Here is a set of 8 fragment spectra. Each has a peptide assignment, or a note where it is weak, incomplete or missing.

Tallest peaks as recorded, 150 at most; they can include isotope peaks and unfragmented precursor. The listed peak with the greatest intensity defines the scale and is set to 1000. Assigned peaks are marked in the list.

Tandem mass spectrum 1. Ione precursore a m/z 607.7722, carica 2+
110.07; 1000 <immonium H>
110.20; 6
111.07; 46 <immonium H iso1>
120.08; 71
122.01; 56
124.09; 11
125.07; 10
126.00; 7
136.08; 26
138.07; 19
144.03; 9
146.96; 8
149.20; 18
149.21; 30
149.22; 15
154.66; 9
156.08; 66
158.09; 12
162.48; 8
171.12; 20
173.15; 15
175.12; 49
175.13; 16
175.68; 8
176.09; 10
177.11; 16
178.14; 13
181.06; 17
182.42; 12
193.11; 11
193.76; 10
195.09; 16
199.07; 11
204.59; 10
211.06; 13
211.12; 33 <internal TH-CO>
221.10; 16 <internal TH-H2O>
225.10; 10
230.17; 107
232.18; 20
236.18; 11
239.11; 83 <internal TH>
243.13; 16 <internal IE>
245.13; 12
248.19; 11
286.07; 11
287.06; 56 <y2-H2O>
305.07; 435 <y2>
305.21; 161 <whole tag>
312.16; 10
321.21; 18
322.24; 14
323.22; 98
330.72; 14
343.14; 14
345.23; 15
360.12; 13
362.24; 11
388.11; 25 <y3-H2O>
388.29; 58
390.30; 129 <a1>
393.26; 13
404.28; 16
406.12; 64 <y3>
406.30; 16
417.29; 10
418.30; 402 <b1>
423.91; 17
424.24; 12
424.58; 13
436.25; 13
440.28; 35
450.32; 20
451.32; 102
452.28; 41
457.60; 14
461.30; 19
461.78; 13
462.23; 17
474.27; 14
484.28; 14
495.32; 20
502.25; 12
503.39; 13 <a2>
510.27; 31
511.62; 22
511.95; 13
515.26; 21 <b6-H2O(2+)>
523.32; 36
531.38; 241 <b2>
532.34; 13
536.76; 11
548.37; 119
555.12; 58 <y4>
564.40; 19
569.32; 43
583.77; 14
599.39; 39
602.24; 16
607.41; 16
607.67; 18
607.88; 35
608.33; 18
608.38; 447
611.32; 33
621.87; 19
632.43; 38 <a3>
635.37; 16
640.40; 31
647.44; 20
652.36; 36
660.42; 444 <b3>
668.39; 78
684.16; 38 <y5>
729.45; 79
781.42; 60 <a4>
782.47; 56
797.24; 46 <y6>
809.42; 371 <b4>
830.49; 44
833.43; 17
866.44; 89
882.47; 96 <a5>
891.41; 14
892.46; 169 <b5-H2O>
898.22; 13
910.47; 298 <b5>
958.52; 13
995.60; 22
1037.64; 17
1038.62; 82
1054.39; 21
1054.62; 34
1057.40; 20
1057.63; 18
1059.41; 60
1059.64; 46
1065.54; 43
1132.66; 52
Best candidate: [+304.2071]-IIEC[+45.9877]THC[+45.9877]
Conf.: 0.65
Next best: another sequence or form, probability 0.35
Neutral mass: 1213.530 Da

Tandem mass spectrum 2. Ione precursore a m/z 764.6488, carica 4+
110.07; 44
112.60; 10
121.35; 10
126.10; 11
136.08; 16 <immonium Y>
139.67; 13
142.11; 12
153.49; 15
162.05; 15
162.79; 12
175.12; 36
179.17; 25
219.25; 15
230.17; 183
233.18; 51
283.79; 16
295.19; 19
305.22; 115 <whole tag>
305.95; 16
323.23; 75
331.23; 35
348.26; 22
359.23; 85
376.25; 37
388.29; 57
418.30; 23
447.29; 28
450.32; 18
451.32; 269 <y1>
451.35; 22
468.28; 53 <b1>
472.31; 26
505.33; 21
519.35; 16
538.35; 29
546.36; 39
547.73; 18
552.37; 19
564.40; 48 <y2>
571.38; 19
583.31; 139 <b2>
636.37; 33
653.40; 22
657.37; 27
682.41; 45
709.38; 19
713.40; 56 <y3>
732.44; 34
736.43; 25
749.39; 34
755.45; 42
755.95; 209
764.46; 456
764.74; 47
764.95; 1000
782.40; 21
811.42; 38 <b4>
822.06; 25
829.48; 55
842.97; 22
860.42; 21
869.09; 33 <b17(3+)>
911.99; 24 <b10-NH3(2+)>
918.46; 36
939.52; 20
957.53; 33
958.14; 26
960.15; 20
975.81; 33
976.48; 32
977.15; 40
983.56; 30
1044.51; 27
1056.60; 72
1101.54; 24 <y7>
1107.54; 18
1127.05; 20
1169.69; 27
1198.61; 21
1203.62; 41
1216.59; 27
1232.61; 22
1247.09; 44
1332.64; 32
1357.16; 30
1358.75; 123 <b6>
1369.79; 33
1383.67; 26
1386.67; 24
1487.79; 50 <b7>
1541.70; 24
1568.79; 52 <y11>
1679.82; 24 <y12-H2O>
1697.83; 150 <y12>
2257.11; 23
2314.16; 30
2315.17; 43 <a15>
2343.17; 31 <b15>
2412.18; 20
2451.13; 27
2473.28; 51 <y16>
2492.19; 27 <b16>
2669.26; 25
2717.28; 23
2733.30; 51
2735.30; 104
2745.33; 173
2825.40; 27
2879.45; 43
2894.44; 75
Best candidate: [+304.2071]-YDVEK[+304.2071]DEPVRDAN[-17.0265]GYC[+45.9877]IK[+304.2071]
Conf.: 0.35
Next best: another sequence or form, probability 0.65
Neutral mass: 3054.566 Da

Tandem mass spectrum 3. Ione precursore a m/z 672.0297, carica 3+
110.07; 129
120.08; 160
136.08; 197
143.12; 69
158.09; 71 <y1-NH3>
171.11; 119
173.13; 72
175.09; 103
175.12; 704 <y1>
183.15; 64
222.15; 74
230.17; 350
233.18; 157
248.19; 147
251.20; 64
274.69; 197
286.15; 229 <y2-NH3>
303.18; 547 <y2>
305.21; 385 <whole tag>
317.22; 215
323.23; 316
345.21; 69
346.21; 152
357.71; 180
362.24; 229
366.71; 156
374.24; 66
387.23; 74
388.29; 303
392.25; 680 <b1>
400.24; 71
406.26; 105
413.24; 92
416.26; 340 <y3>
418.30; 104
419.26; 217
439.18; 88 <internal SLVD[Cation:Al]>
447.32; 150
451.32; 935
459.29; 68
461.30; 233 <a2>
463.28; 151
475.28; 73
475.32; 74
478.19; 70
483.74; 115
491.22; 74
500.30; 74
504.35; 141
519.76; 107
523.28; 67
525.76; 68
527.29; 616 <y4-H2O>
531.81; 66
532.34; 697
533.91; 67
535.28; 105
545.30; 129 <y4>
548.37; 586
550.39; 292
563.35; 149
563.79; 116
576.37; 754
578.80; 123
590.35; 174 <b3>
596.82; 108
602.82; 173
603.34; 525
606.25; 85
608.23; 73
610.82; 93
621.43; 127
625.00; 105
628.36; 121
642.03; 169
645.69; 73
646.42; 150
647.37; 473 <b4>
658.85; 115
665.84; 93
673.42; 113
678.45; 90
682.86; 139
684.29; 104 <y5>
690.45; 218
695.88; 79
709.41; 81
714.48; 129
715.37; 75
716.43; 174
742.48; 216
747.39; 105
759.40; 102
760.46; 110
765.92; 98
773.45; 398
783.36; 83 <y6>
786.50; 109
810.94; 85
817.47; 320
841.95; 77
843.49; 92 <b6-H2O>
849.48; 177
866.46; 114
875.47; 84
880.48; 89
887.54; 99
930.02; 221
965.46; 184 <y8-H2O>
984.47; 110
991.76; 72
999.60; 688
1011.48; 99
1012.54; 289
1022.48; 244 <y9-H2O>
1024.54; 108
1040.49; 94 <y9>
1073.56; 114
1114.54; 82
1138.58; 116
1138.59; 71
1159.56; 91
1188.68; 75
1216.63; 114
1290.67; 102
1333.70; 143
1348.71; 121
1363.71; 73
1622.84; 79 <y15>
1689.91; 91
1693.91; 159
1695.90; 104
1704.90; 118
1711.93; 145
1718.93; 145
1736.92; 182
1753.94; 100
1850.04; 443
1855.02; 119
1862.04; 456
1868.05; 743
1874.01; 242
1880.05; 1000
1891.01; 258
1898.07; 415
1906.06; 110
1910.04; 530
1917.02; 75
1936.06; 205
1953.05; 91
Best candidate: [TMTpro]-SPTGLTLGSLVDEIQR and an aluminium ion in place of three protons (+23.958 Da), position not fixed by the fragments
Conf.: 0.90
Protein match: Peroxisomal bifunctional enzyme (Ehhadh, Q9DBM2)
Neutral mass: 2013.067 Da

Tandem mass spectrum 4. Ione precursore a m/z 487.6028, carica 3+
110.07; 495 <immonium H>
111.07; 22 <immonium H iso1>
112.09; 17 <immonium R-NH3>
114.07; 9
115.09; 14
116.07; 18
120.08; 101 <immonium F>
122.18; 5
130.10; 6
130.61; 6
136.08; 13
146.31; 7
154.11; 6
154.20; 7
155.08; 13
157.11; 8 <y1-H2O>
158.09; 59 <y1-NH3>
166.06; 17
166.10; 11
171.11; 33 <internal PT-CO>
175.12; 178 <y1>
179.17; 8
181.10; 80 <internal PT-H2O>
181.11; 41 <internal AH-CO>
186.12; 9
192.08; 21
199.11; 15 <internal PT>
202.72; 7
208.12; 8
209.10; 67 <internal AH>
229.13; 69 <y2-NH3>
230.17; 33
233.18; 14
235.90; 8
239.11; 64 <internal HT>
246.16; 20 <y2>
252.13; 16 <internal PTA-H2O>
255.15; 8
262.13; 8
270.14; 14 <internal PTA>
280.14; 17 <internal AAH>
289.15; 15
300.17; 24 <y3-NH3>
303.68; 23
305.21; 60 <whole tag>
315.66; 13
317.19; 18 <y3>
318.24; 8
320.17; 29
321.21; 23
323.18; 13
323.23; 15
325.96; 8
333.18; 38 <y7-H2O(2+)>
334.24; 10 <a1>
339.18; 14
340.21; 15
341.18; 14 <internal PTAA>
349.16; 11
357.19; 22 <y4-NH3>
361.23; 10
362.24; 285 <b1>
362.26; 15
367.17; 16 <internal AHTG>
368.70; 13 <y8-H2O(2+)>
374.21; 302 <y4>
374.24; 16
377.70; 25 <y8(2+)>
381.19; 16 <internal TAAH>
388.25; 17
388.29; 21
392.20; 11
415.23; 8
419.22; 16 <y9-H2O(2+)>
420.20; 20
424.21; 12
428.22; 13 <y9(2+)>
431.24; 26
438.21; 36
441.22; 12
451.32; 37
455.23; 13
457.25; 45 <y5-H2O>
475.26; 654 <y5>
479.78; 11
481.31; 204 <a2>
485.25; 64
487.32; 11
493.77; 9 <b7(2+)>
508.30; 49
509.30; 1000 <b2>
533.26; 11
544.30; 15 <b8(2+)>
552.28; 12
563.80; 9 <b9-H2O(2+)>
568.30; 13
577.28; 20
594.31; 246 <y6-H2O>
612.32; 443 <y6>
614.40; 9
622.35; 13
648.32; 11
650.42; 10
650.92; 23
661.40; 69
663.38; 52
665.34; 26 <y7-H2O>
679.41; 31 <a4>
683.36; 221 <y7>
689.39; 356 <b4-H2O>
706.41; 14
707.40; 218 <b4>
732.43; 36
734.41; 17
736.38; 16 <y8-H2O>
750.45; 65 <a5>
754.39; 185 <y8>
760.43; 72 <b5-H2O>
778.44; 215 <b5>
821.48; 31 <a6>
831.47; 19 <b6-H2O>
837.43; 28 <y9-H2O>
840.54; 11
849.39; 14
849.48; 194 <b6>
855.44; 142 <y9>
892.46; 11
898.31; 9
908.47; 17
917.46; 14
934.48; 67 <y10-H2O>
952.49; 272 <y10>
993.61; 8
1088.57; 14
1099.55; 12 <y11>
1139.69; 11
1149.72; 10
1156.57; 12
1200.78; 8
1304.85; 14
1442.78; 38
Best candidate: [TMTpro]-GFPTAAHTGAAR
Conf.: 0.99
Modified residues: a TMTpro tag on the N-terminus
Chemical formula: C58[13C]7H102N18[15N]2O18
Theoretical neutral mass: 1459.7857 Da
Protein match: Peroxisomal trans-2-enoyl-CoA reductase (Pecr, Q99MZ7)
Neutral mass: 1459.787 Da

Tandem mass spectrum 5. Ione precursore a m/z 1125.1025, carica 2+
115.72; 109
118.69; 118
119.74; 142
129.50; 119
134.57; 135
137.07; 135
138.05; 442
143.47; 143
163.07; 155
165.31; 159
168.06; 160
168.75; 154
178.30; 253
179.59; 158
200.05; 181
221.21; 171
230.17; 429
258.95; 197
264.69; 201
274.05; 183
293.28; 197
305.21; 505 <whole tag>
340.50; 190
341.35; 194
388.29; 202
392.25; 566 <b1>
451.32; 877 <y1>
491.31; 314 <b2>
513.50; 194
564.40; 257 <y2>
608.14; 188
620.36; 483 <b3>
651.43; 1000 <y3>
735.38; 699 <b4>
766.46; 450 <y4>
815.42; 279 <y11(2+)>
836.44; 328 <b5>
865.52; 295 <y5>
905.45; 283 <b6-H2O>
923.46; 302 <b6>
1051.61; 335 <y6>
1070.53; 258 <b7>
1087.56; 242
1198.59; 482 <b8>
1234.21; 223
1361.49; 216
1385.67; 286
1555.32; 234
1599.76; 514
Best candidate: [TMTpro]-SVEDTSFQWVDSLK[TMTpro]
Conf.: 0.99
Modified residues: a TMTpro tag on the N-terminus and a TMTpro tag on K14
Chemical formula: C89[13C]14H159N19[15N]4O32
Theoretical neutral mass: 2248.1873 Da
Protein match: Fatty acid synthase (Fasn, P19096)
Neutral mass: 2248.190 Da

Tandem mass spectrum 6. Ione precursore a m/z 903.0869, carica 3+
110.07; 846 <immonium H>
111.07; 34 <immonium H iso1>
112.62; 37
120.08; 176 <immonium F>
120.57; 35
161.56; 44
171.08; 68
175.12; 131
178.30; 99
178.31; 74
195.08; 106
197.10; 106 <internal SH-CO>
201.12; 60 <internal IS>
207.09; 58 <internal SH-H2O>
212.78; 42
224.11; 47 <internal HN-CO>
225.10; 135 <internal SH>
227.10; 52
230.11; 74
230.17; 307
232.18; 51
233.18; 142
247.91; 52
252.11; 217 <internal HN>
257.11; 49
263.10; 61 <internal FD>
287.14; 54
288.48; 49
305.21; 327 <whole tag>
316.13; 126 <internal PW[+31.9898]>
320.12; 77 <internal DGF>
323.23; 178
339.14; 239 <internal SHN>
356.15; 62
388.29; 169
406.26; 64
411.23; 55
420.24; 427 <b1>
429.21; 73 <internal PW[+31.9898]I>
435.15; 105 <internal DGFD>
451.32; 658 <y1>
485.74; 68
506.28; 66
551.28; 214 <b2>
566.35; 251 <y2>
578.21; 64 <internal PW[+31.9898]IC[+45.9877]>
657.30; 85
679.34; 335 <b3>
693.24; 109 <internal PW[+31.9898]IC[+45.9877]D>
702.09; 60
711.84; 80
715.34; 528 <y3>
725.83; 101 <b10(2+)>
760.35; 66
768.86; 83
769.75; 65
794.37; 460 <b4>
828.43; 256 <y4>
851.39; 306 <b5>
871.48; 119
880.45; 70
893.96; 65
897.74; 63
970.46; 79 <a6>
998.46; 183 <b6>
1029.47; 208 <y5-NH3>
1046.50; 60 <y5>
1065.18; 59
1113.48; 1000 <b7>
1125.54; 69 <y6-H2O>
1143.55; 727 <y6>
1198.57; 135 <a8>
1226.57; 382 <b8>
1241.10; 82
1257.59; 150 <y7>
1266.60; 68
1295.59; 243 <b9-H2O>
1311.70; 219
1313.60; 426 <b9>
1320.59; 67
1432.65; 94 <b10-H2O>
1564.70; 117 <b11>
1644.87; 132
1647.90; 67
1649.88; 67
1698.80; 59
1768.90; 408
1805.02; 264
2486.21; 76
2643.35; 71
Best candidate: [+304.2071]-DMQDGFDISHNPW[+31.9898]IC[+45.9877]DK[+304.2071]
Conf.: 0.40
Next best: another sequence or form, probability 0.60
Neutral mass: 2706.239 Da

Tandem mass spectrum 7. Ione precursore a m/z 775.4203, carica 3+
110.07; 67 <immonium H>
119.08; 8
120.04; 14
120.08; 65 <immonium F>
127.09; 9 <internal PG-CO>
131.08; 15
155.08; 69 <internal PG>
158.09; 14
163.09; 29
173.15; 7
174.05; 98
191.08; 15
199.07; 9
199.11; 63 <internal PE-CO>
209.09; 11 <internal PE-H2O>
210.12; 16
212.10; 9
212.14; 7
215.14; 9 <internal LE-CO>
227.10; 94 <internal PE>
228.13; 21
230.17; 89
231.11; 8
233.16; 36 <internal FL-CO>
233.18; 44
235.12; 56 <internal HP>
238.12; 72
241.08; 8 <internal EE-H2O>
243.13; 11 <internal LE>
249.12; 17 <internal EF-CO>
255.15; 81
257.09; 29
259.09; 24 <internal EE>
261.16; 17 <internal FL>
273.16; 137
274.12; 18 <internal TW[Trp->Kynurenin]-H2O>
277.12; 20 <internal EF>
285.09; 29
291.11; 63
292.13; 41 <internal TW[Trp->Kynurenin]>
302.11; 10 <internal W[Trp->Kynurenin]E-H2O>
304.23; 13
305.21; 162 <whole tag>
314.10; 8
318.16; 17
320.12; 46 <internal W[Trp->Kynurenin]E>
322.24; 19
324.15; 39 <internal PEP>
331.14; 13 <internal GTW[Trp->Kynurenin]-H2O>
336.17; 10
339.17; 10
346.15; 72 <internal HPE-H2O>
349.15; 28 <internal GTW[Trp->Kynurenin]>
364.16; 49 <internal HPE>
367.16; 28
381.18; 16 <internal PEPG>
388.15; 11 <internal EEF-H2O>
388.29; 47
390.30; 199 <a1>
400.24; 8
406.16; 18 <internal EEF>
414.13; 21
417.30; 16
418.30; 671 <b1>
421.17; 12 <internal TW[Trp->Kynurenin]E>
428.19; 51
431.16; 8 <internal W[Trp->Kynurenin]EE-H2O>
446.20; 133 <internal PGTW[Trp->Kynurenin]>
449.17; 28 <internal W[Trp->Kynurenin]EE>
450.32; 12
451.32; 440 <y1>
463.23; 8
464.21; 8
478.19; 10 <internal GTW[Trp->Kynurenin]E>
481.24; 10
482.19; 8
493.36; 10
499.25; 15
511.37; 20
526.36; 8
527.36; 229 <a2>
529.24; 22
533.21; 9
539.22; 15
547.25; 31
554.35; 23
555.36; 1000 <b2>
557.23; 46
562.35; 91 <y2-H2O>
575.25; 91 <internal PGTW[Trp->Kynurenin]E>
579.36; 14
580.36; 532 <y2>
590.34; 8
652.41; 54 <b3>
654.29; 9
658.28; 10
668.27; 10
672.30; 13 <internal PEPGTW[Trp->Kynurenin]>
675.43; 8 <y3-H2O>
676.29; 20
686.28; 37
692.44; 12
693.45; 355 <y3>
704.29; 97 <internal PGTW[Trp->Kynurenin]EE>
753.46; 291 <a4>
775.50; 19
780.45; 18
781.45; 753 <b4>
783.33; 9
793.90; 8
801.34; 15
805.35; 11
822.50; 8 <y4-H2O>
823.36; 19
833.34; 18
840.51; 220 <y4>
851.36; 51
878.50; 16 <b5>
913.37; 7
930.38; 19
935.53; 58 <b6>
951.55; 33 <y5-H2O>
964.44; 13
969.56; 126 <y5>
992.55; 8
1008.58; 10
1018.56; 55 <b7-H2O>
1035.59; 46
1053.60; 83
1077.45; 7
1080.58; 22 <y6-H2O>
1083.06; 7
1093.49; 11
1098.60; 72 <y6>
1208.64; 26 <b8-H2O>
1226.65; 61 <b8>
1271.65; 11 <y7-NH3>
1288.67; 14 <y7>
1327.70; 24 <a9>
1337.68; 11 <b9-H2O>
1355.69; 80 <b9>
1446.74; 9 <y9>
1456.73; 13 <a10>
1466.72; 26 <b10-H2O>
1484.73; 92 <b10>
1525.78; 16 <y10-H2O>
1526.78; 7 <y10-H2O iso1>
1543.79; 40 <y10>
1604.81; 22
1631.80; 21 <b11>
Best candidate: [TMTpro]-IHPEPGTW[Trp->Kynurenin]EEFLEK[TMTpro]
Conf.: 0.90
Modified residues: a TMTpro tag on the N-terminus, oxidation to kynurenine on W8 and a TMTpro tag on K14
Chemical formula: C95[13C]14H164N20[15N]4O31
Theoretical neutral mass: 2323.2345 Da
Protein match: Sulfotransferase 1 family member D1 (Sult1d1, Q3UZZ6)
Neutral mass: 2323.239 Da

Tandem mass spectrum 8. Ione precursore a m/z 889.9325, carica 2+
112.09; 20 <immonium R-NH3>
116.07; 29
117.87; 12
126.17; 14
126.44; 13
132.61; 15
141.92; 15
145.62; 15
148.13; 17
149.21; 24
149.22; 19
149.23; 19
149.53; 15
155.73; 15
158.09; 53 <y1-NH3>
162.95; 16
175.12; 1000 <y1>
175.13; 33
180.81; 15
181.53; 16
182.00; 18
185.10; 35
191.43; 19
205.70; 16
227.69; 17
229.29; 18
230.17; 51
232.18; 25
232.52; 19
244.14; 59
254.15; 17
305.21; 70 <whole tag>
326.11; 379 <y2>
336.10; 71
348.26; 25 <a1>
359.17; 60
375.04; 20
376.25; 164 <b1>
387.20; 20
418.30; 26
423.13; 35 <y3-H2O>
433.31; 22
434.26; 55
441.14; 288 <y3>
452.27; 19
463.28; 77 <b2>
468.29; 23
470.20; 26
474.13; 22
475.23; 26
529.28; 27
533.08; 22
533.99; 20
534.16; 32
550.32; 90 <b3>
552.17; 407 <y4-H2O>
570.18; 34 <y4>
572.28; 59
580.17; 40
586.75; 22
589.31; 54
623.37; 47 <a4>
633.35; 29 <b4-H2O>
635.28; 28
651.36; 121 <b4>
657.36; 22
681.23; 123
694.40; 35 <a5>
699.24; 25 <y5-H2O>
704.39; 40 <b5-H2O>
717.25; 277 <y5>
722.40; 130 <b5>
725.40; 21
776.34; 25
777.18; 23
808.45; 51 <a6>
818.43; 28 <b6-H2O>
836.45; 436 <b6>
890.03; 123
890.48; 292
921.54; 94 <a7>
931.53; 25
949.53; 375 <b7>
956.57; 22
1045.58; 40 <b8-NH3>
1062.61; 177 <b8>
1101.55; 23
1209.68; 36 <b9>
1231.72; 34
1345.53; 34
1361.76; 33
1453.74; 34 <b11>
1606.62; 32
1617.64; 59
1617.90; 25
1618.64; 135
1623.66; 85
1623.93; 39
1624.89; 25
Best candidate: [+304.2071]-ASSTANLIFEDC[+47.9847]R
Conf.: 0.40
Next best: another sequence or form, probability 0.60
Neutral mass: 1777.850 Da

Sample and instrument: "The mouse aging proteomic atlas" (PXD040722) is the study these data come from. The sample comes from Mus musculus. Digestion was done with trypsin. Instrument: Orbitrap Fusion Lumos.